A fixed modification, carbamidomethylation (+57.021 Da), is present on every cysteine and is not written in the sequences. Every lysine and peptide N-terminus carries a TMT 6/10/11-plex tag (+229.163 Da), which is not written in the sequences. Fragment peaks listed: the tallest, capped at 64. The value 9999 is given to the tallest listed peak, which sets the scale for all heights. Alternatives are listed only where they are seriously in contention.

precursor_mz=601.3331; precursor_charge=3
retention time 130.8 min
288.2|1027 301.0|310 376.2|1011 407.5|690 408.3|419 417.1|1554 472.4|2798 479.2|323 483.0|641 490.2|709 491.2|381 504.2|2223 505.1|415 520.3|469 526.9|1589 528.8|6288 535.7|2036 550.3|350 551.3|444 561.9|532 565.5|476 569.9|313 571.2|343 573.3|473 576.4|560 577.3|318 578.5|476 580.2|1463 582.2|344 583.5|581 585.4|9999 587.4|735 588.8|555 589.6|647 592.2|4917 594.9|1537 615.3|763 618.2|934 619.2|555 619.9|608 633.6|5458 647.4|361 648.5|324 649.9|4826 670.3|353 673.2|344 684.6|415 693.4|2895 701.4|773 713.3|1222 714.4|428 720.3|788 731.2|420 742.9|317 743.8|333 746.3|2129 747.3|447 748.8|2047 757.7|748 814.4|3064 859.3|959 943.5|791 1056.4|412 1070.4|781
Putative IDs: {"QSQQLELLESELR": "99%"}
Elemental formula: C74[13C]4H133N20[15N]O27
Precursor error: -0.5 ppm
Bond coverage: 8 of 12
Neutral mass: 1800.977 Da
Order not shown by the fragments: Q1-Q3, L5-E6, L12-R13
Ion assignments: b8^2+ (585.4) | b7^2+ (528.8) | b9^2+ (649.9) | b5 or b12^2+ (814.4) | b10^2+ (693.4) | b6^2+ (472.4) | y4 (504.2) | y6 (746.3) | b11-H2O^2+ (748.8) | y2 (288.2) | y7 (859.3) | b6 (943.5) | b4 (701.4) | b3 (573.3) | y6 isotope (747.3) | y9^2+ (551.3) | y4 isotope (505.1)

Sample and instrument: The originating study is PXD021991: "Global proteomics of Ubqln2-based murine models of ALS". The study's record names Homo sapiens and Mus musculus. The study asks how loss or mutation of the proteasome shuttle UBQLN2, linked to familial ALS/FTD, changes the proteome of mouse neural tissue. This dataset is one TMT10-plex of hippocampus from Ubqln2 knockout and wild-type littermate male mice. It was split into 12 high-pH reversed-phase fractions, each analysed by SPS-MS3. Sample conditions: material: hippocampus; tmt channels: Ubqln2 knockout and wild type littermates mixed; method: TMT10-plex SPS-MS3, Orbitrap Fusion; fraction: 9. Proteolysis was carried out with trypsin. The method of fragmentation was CID. Fragments were measured at unit resolution, so match them within 0.5 m/z.